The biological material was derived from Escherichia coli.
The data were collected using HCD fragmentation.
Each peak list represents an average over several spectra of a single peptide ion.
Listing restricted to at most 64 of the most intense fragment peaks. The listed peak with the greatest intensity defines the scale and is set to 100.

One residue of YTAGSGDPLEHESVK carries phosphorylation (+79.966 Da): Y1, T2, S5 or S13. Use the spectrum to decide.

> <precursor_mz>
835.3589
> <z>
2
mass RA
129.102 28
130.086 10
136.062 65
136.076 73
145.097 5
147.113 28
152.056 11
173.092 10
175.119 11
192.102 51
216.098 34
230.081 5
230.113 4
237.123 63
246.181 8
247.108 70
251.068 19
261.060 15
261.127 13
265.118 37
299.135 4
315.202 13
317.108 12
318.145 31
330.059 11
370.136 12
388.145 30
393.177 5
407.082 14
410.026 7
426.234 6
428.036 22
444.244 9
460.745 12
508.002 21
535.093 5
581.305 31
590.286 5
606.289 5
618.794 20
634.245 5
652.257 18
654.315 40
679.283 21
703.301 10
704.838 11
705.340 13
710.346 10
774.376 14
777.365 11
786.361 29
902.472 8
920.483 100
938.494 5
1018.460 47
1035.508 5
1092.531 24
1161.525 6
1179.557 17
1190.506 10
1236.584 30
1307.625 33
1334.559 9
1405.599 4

Assigned site S13: YTAGSGDPLEHES(ph)VK. The fragment evidence, b7 at 652.257, y5 at 679.283 and y8 at 1018.460, agrees with S13 but not with S5. S13 fits b2 at 265.118, y5 at 679.283 and y8 at 1018.460; the alternative, T2, fails to. Placement on S13 fits b2 at 265.118, y5 at 679.283 and y8 at 1018.460; placement on Y1 does not.

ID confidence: 0.99
Ion assignments:
147.113 y1
246.181 y2
679.283 y5
1018.460 y8
1190.506 y10
1334.559 y12
1405.599 y13
703.301 y13++
265.118 b2
393.177 b4
652.257 b7
129.102 y1-H2O
130.086 y1-NH3
315.202 y3-H3PO4
444.244 y4-H3PO4
581.305 y5-H3PO4
710.346 y6-H3PO4
920.483 y8-H3PO4
460.745 y8-H3PO4++
1035.508 y9-H3PO4
1092.531 y10-H3PO4
1179.557 y11-H3PO4
590.286 y11-H3PO4++
1236.584 y12-H3PO4
618.794 y12-H3PO4++
1307.625 y13-H3PO4
654.315 y13-H3PO4++
704.838 y14-H3PO4++
247.108 b2-H2O
318.145 b3-H2O
634.245 b7-H2O
237.123 a2
145.097 int. TA-CO
173.092 int. TA
216.098 int. AGS
230.113 int. TAG
317.108 int. GSGD
606.289 int. PLEHE
136.076 Y immonium
705.340 y14-H3PO4++ 13C